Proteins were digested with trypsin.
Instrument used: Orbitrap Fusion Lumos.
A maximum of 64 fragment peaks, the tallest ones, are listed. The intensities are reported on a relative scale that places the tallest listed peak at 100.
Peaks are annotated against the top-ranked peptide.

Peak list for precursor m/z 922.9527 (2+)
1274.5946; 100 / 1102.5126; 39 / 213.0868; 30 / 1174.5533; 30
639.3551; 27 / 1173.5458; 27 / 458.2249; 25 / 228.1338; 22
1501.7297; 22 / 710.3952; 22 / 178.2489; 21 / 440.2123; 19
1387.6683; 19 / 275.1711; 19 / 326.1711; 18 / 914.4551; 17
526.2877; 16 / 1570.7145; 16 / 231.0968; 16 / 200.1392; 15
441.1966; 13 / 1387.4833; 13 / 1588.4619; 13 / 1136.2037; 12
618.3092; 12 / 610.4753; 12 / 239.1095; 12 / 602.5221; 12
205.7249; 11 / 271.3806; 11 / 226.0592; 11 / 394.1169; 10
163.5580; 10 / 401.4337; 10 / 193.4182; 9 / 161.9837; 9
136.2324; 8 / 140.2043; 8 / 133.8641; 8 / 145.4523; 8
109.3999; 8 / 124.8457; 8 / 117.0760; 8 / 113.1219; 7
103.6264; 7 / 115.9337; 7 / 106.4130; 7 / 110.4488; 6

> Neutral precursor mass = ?
Using (m/z − 1.00728) × 2, the mass is 1843.891 Da.

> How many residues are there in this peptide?
17 amino acid residues.

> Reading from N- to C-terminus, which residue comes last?
It is lysine (K).

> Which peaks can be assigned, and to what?
1274.5946 y12, 1102.5126 y10, 213.0868 b2-H2O, 1174.5533 y11 iso1, 639.3551 y6, 1173.5458 y11, 458.2249 b4, 228.1338 int IN, 1501.7297 y14, 710.3952 y7, 440.2123 b4-H2O, 1387.6683 y13, 275.1711 y3, 326.1711 b3-H2O, 1570.7145 b14, 231.0968 b2, 200.1392 y2-H2O, 441.1966 b4-NH3

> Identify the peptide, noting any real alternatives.
ETINITAC[Carbamidomethyl]TMAHNLGAK (very high)